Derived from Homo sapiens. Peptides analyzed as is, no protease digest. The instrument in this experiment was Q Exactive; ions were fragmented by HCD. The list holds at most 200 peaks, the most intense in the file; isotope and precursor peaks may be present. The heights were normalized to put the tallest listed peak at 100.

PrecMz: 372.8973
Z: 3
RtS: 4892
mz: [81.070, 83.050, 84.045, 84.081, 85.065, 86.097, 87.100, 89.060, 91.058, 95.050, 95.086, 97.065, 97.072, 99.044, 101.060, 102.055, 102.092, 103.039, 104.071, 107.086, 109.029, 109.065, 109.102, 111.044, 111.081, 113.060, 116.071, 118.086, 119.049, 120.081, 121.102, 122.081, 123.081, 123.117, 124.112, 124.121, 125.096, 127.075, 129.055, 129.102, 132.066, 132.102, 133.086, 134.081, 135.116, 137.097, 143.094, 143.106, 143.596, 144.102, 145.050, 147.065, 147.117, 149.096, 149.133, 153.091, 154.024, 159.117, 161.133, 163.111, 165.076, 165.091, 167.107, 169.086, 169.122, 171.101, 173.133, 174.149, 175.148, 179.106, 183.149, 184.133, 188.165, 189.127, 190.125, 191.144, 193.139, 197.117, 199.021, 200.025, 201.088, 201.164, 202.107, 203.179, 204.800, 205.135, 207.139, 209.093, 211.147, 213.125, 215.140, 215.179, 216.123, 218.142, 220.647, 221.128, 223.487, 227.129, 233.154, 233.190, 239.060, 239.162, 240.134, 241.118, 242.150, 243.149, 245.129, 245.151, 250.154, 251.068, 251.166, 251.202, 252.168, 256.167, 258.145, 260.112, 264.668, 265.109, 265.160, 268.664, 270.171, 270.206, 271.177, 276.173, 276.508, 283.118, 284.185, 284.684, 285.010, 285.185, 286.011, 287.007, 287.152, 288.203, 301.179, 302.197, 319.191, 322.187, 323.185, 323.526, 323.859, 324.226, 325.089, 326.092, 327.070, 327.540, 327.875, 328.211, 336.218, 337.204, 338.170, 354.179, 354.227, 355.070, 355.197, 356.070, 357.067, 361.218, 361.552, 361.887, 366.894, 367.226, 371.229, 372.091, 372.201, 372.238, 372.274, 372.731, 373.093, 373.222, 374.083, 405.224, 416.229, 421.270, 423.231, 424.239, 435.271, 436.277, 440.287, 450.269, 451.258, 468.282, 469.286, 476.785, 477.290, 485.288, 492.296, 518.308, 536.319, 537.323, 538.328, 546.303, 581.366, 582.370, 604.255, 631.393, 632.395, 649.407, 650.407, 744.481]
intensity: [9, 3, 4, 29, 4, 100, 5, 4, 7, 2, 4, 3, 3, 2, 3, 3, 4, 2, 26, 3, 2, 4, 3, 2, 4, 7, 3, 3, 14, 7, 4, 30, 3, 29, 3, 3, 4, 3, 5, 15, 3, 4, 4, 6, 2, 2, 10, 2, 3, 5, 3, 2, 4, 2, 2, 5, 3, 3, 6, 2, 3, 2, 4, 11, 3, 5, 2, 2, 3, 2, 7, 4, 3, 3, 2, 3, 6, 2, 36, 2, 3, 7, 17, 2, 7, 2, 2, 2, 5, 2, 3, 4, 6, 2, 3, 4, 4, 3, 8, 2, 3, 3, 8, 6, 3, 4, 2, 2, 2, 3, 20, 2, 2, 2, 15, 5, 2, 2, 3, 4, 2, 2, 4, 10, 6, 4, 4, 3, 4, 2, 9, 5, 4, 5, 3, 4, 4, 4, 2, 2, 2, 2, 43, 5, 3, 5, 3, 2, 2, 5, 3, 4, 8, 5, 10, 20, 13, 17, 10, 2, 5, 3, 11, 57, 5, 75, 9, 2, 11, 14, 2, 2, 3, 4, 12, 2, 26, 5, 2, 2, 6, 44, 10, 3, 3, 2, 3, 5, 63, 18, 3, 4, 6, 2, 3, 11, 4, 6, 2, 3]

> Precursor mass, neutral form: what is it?
Neutral mass = 3 × (m/z − 1.00728) = 1115.670 Da.

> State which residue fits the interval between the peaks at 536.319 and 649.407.
Measured gap 113.088 versus residue mass 113.084: a match to leucine or isoleucine (L/I).

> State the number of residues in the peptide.
9 residues.

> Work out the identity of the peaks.
84.045,imm(E-H2O)
84.081,imm(K-NH3)
86.097,imm(L/I)
87.100,imm(L/I) M+1
102.055,imm(E)
120.081,imm(F)
132.102,y1
218.142,y3++
240.134,b2-H2O
241.118,b2-NH3
258.145,b2
268.664,y4++
271.177,y2-NH3
288.203,y2
324.226,internal-PLL
338.170,b3-NH3
355.197,b3
366.894,p-H2O+++
367.226,p-H2O+++ M+1
405.224,internal-TFR
421.270,y7-H2O++
435.271,y3
436.277,y3 M+1
440.287,a4
450.269,b4-H2O
451.258,b4-NH3
468.282,b4
469.286,b4 M+1
518.308,y4-H2O
536.319,y4
537.323,y4 M+1
538.328,y4 M+2
581.366,b5
582.370,b5 M+1
631.393,y5-H2O
632.395,y5-H2O M+1
649.407,y5
650.407,y5 M+1
744.481,y6-H2O

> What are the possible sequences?
KEPLLTFRL [0.99]

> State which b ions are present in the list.
b2, b3, b4 and b5.